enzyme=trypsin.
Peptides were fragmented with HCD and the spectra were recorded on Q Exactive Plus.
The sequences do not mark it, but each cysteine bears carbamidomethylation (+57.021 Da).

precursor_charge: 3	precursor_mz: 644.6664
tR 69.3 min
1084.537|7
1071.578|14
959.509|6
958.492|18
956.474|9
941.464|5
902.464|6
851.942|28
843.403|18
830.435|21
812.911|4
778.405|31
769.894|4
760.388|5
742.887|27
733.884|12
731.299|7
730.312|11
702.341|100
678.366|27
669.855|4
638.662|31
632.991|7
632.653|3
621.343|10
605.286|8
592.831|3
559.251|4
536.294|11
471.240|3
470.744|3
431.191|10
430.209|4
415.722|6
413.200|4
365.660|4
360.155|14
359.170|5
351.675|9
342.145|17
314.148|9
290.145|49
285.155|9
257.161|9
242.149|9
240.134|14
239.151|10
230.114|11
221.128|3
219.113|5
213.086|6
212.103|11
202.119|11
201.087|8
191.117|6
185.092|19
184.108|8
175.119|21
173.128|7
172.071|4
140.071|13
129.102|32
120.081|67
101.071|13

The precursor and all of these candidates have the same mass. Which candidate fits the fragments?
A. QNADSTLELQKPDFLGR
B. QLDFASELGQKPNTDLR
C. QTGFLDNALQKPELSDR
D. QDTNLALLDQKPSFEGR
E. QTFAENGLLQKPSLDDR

E, QTFAENGLLQKPSLDDR.

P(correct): 99%
Identified fragments:
a1: 101.071
imm(F): 120.081
NG internal: 172.071
y1: 175.119
PS internal: 185.092
FA-CO internal: 191.117
AE internal: 201.087
a2: 202.119
b2-H2O: 212.103
b2-NH3: 213.086
FA internal: 219.113
b2: 230.114
LQ internal: 242.149
QK internal: 257.161
NGL internal: 285.155
y2: 290.145
y6++: 351.675
b3-H2O: 359.170
b3-NH3: 360.155
PSLD internal: 413.200
y7++: 415.722
b4-H2O: 430.209
b4-NH3: 431.191
y8-H2O++: 470.744
y8-NH3++: 471.240
y9++: 536.294
b5-H2O: 559.251
y10++: 592.831
y5: 605.286
y11++: 621.343
parent-H2O+++: 638.662
y12-NH3++: 669.855
y12++: 678.366
y6: 702.341
b7-H2O: 730.312
b7-NH3: 731.299
y13-H2O++: 733.884
y13++: 742.887
y14-NH3++: 769.894
y14++: 778.405
b15-H2O++: 812.911
y7: 830.435
b8-H2O: 843.403
y15++: 851.942
y16++: 902.464
y8-NH3: 941.464
b9-H2O: 956.474
y8: 958.492
y9: 1071.578
b10-H2O: 1084.537